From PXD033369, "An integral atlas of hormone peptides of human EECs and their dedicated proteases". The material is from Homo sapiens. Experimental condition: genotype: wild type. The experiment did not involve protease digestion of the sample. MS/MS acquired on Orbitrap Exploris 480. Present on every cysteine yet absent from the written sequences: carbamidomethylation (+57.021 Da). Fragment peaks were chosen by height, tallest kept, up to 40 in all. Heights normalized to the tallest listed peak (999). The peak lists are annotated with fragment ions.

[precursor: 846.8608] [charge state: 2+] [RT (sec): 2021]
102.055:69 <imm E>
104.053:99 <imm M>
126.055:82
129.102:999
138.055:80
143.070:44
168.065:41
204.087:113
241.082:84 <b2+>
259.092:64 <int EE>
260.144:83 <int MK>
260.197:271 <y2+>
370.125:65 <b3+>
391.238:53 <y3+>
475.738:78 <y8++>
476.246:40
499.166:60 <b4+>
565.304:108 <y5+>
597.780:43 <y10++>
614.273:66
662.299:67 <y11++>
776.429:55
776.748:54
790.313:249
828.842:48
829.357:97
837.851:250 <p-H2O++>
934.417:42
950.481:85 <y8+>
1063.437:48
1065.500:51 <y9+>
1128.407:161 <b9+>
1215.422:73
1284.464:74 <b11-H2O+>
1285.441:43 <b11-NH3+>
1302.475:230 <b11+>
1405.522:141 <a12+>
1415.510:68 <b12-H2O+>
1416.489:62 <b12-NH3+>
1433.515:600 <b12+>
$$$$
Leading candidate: (-17.03)-QEEEEDNRDSSMKL
Chance of being right: 99%
Mods: cyclisation to pyroglutamate on the N-terminus
Calculated mass: 1691.6945 Da
Error: +7.4 ppm
Bonds covered: 8 of 13
Source protein: Chromogranin-A (CHGA, P10645)
Position in protein: 361-374
Taxon: Homo sapiens
Order taken from the database: Q1-E2, N7-D9, K13-L14